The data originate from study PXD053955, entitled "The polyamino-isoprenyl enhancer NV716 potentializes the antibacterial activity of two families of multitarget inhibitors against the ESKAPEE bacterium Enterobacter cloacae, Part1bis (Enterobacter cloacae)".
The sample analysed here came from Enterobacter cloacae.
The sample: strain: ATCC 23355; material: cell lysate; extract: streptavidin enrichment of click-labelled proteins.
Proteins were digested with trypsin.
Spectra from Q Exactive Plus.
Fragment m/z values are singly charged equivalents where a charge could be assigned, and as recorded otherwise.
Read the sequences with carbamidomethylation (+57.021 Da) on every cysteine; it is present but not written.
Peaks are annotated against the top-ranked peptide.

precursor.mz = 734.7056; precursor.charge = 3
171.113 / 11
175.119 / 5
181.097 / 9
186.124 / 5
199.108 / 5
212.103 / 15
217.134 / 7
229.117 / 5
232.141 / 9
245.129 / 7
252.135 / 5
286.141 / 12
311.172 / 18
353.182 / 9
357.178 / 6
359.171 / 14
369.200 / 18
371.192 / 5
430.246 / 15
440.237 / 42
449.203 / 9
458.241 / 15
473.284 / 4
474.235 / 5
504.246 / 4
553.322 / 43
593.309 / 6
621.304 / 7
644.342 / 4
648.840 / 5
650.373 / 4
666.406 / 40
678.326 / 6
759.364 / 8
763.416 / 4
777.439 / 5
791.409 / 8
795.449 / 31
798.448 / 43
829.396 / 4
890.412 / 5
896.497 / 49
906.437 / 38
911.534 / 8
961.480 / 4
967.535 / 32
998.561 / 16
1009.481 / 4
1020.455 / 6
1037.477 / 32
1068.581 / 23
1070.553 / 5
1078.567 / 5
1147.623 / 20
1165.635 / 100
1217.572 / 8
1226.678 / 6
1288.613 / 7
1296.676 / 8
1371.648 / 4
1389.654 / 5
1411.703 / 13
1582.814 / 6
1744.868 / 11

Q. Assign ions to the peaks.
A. 175.119: y(1) | 232.141: y(2) | 369.200: y(3) | 440.237: y(4) | 553.322: y(5) | 666.406: y(6) | 795.449: y(7) | 896.497: y(8) | 967.535: y(9) | 1068.581: y(10) | 1165.635: y(11) | 1296.676: y(12) | 648.840: y(12)^2+ | 1411.703: y(13) | 1744.868: y(16) | 245.129: b(2) | 359.171: b(3) | 458.241: b(4) | 621.304: b(5) | 678.326: b(6) | 791.409: b(7) | 906.437: b(8) | 1037.477: b(9) | 777.439: y(7)-H2O | 1147.623: y(11)-H2O | 1020.455: b(9)-NH3 | 1217.572: b(11)-H2O | 1288.613: b(12)-H2O | 1389.654: b(13)-H2O | 217.134: a(2) | 430.246: a(4) | 593.309: a(5) | 763.416: a(7) | 1009.481: a(9) | 171.113: int GI | 181.097: int PT-H2O | 199.108: int PT | 212.103: int PN | 229.117: int ID | 286.141: int GID | 311.172: int PNV | 371.192: int PTAT | 449.203: int YGID | 474.235: int PNVY | 644.342: int PNVYGI

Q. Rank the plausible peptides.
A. FPNVYGIDMPTATELIAHGR
Reliability: confident, 98%

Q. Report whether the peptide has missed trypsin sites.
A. No missed cleavages.

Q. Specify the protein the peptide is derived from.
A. Amidophosphoribosyltransferase (purF, A0A7H8UFH2), residues 402 to 421.

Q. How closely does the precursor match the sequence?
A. +0.5 ppm, based on a calculated m/z of 734.7053.